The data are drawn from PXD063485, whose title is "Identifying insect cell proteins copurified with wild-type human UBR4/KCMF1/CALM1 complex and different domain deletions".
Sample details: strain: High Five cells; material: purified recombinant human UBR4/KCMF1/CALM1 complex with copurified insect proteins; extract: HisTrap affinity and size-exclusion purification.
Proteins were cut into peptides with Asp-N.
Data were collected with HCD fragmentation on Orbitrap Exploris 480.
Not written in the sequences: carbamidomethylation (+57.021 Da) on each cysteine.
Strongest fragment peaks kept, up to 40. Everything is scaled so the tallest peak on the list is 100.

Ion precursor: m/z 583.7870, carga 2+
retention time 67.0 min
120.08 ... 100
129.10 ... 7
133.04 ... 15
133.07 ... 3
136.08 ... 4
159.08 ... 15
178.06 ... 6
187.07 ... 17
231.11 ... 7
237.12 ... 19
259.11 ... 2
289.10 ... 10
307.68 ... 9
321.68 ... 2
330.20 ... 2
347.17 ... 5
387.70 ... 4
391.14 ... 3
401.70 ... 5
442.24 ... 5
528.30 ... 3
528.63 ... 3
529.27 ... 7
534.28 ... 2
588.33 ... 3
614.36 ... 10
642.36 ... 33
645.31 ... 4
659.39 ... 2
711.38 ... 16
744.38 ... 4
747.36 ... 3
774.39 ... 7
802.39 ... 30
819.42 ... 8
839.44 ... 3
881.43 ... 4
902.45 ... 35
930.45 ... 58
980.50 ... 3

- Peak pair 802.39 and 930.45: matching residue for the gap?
  Gap of 128.06 observed, consistent with residue mass 128.06 for glutamine (Q).

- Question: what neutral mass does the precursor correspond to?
  Using (m/z − 1.00728) × 2, the mass is 1165.559 Da.

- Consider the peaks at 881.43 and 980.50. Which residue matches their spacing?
  The spacing comes out at 99.07. That corresponds to valine (V), residue mass 99.07.

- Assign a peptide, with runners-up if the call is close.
  DAVRSLCQFA (0.99)

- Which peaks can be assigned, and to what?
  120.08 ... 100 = immonium F
129.10 ... 7 = ?
133.04 ... 15 = immonium C(cam)
133.07 ... 3 = ?
136.08 ... 4 = ?
159.08 ... 15 = a2
178.06 ... 6 = ?
187.07 ... 17 = b2
231.11 ... 7 = ?
237.12 ... 19 = y2
259.11 ... 2 = ?
289.10 ... 10 = int(CQ)
307.68 ... 9 = ?
321.68 ... 2 = b6^2
330.20 ... 2 = ?
347.17 ... 5 = y3-18
387.70 ... 4 = ?
391.14 ... 3 = ?
401.70 ... 5 = b7^2
442.24 ... 5 = b4
528.30 ... 3 = ?
528.63 ... 3 = ?
529.27 ... 7 = b5
534.28 ... 2 = ?
588.33 ... 3 = ?
614.36 ... 10 = a6
642.36 ... 33 = b6
645.31 ... 4 = ?
659.39 ... 2 = ?
711.38 ... 16 = ?
744.38 ... 4 = ?
747.36 ... 3 = ?
774.39 ... 7 = a7
802.39 ... 30 = b7
819.42 ... 8 = ?
839.44 ... 3 = ?
881.43 ... 4 = y7
902.45 ... 35 = a8
930.45 ... 58 = b8
980.50 ... 3 = y8